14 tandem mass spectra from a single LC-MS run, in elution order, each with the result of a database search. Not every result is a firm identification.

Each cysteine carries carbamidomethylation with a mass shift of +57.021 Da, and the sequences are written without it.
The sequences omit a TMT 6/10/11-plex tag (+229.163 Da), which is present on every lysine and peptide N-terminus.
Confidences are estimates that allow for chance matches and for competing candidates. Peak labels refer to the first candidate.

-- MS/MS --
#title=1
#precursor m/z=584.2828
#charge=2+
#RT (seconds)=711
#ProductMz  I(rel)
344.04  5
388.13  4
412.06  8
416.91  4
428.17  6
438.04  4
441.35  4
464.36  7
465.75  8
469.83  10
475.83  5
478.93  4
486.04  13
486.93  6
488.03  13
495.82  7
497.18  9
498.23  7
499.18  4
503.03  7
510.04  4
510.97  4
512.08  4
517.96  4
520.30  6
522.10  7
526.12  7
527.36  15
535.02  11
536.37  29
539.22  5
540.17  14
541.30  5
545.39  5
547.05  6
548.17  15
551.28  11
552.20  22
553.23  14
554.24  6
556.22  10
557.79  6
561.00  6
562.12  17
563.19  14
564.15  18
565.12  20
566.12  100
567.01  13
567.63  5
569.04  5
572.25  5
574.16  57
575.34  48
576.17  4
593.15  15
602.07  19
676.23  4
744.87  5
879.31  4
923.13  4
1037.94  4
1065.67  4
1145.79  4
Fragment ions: -
Candidate: unidentified
Observed mass: 1166.551 Da

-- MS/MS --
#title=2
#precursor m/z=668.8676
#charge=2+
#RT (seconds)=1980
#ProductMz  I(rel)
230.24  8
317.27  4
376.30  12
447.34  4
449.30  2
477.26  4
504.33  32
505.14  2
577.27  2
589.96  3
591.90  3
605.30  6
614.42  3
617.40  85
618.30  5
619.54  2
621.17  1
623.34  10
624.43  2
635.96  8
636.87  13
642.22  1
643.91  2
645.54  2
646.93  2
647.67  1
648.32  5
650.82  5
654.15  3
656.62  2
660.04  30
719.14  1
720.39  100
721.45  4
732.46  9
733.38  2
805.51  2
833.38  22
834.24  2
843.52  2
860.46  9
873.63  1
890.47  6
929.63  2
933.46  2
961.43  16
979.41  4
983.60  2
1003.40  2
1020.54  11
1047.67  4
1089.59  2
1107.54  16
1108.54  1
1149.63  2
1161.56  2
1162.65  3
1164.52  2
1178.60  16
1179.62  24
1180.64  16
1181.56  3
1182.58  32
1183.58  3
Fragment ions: y1+ +K (376.30) | y2+ +Q (504.33) | y6+ (1020.54) | b1+ +S (317.27) | b5+ (833.38) | b6+ +Q (961.43) | precursor-H2O++ (660.04) | y2+ M+1 (505.14) | b5+ M+1 (834.24)
Candidate: SSWENQK (confidence 0.80); or other (confidence 0.20)
Observed mass: 1335.721 Da

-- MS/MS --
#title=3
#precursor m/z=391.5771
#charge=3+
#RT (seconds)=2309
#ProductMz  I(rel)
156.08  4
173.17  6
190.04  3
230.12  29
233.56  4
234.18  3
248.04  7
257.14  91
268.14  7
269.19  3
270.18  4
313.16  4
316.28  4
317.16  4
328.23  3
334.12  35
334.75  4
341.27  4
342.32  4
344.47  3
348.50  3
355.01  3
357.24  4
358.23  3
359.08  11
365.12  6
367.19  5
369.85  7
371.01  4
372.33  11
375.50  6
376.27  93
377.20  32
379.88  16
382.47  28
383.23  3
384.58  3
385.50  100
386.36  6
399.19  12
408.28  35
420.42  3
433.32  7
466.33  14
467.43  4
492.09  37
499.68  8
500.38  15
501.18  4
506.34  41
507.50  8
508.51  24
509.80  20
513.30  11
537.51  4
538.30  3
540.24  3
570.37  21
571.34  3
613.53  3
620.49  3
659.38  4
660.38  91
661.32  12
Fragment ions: -
Candidate: no confident match
Observed mass: 1171.709 Da

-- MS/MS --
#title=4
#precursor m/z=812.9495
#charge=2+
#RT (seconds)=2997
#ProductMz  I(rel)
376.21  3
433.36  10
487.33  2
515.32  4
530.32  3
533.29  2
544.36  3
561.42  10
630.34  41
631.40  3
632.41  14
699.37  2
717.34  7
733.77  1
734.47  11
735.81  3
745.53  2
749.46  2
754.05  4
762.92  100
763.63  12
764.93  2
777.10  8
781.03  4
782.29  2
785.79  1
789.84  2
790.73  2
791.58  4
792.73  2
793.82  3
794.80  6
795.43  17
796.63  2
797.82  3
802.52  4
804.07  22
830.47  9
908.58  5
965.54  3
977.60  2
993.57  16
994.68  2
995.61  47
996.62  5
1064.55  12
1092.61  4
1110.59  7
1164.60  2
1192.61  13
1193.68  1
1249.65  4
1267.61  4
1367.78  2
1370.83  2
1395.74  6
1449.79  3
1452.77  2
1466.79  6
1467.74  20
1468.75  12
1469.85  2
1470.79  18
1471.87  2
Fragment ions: -
Candidate: no peptide assigned
Observed mass: 1623.884 Da

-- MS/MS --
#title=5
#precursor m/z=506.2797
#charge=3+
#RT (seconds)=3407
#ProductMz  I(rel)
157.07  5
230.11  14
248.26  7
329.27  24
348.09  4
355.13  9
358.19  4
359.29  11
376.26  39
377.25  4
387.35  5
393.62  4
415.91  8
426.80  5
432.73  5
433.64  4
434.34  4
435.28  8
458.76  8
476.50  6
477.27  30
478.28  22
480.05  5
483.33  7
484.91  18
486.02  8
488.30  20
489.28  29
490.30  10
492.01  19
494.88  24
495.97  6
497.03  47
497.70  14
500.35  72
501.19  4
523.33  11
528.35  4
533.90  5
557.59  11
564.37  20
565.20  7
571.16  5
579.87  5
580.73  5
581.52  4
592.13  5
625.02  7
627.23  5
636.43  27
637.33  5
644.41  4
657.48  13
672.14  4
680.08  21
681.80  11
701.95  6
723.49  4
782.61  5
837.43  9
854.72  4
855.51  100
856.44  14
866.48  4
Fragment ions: -
Candidate: not identified
Observed mass: 1515.817 Da

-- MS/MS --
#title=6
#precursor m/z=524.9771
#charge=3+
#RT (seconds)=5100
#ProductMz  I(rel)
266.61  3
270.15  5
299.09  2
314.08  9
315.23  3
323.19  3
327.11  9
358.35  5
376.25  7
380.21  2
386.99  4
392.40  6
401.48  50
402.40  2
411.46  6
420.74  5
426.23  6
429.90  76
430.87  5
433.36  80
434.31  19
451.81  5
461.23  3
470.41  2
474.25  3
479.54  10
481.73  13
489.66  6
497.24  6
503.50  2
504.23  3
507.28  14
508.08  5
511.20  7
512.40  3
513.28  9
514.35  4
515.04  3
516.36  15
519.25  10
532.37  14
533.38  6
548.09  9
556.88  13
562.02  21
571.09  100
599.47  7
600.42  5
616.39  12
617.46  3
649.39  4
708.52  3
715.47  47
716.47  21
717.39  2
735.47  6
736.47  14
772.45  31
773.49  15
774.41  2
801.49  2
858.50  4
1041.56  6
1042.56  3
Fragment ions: -
Candidate: no reliable match
Observed mass: 1571.909 Da

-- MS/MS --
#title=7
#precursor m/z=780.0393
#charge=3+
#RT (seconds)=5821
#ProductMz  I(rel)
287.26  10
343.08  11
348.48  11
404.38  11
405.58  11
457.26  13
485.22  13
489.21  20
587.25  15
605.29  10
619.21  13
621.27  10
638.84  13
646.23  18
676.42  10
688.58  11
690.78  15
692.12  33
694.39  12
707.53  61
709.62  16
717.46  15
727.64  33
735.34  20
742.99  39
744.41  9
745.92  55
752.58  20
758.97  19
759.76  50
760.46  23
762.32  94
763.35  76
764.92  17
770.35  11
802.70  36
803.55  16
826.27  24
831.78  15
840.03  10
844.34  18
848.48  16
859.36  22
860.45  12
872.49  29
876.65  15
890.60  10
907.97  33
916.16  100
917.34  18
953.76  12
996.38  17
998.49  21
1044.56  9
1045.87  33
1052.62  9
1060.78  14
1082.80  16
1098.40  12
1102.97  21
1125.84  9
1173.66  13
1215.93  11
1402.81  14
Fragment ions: -
Candidate: unknown
Observed mass: 2337.096 Da

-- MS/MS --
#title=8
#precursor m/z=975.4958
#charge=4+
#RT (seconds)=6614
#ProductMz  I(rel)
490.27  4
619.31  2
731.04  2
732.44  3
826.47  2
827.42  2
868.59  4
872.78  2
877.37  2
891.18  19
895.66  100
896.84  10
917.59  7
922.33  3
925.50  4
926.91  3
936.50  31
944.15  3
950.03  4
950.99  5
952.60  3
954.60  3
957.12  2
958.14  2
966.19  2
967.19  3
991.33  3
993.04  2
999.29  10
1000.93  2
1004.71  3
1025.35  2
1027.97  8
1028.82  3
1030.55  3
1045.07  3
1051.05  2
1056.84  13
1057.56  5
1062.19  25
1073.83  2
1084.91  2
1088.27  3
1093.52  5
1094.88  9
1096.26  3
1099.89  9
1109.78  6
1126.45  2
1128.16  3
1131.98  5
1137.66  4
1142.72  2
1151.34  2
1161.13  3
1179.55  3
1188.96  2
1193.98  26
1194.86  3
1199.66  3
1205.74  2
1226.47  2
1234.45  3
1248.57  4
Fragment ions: -
Candidate: none found
Observed mass: 3897.954 Da

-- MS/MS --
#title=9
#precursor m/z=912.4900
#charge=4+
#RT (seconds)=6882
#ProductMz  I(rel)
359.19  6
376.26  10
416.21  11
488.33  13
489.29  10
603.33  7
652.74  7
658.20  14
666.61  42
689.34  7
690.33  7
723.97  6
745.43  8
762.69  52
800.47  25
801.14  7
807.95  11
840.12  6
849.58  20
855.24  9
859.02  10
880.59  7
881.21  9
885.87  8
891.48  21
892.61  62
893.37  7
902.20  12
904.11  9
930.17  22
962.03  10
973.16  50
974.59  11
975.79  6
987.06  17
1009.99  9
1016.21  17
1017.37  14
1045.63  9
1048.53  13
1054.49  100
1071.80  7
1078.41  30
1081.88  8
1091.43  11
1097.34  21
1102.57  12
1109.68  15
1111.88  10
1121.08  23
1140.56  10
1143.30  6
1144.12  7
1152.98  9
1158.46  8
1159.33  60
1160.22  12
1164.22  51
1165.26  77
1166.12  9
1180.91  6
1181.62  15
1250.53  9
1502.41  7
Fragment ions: y3+ +ALR (359.19) | y4+ +E (488.33) | y5+ +D (603.33) | y9+ (1102.57) | y16++ (1081.88) | b1+ +W (416.21) | b3+ +LC (689.34) | b6+ +PST (974.59) | b7++ +K (666.61) | b10++ +PGE (807.95) | b14++ (1143.30) | b14+++ (762.69) | b15+++ +L (800.47) | b17+++ +FE (892.61) | b18+++ +L (930.17) | y22+++ or b11++ (987.06) | b6+ M+1 (975.79)
Candidate: WLCPSTKPGEKPSELFELQEDEALR (confidence 0.99)
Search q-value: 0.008
Protein match: Kinetochore-associated protein 1 (KNTC1, P50748)
Observed mass: 3645.931 Da
Residues whose order the peaks leave open: L2-C3, P4-T6, P8-G9, K11-E14, Q19-E20, A23-R25

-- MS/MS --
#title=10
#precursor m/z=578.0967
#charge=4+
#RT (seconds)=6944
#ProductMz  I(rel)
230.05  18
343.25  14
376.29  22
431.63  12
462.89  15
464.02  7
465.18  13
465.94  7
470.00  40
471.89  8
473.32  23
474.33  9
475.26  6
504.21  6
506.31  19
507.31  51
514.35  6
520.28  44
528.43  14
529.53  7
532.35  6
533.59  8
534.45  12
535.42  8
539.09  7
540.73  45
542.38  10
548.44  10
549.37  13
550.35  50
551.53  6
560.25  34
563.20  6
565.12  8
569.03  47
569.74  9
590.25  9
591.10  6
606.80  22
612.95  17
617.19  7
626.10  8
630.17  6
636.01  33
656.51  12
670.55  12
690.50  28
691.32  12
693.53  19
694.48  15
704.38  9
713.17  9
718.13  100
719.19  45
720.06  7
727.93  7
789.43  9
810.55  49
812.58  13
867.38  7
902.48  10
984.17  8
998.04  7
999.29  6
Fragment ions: -
Candidate: none found
Observed mass: 2308.358 Da

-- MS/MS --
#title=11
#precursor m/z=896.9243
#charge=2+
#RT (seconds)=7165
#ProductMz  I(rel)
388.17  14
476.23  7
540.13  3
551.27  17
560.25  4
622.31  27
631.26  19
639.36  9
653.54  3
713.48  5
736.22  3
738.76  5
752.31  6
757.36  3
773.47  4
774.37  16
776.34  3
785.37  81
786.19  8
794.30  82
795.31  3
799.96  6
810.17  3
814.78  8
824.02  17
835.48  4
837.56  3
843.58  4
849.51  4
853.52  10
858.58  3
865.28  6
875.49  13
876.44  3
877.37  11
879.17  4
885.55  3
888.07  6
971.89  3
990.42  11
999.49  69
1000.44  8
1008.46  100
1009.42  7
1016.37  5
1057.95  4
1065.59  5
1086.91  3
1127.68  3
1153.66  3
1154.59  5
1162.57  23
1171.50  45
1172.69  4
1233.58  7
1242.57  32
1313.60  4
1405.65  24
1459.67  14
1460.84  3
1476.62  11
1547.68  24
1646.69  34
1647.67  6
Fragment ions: -
Candidate: unknown
Observed mass: 1791.834 Da

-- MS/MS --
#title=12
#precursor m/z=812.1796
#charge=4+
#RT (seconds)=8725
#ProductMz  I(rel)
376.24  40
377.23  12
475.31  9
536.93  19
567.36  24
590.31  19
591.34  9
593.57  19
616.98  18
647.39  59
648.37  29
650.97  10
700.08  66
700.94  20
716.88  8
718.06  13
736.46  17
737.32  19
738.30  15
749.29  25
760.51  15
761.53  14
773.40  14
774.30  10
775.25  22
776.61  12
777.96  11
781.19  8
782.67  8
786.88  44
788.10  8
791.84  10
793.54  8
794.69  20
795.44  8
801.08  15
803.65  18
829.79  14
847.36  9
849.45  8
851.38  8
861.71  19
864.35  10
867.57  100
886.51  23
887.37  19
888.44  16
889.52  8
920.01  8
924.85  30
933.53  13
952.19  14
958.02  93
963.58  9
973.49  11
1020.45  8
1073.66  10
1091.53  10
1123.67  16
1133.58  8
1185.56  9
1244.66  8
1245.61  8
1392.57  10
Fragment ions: -
Candidate: none found
Observed mass: 3244.689 Da

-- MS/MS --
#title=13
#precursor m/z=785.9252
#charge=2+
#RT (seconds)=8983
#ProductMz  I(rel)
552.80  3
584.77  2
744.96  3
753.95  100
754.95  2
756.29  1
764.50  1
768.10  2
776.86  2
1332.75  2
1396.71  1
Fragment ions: -
Candidate: not identified
Observed mass: 1569.836 Da

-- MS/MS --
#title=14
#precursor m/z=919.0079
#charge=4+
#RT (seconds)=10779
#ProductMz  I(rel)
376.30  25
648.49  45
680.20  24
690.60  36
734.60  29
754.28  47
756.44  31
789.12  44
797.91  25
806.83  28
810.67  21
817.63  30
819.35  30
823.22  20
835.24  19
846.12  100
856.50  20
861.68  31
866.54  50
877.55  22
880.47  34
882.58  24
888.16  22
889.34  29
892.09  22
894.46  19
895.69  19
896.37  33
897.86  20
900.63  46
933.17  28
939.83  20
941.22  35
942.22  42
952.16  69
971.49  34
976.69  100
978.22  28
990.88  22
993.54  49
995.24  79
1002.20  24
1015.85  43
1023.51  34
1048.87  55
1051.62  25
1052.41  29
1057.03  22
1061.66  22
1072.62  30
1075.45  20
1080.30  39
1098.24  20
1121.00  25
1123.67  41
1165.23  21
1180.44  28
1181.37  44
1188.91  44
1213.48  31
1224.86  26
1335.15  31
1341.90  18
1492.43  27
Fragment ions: -
Candidate: unidentified
Observed mass: 3672.002 Da

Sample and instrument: Species: Homo sapiens. Proteins were proteolysed with trypsin. Recorded with CID fragmentation (instrument: Orbitrap Fusion Lumos). The fragment scans are low resolution (about ±0.5 m/z).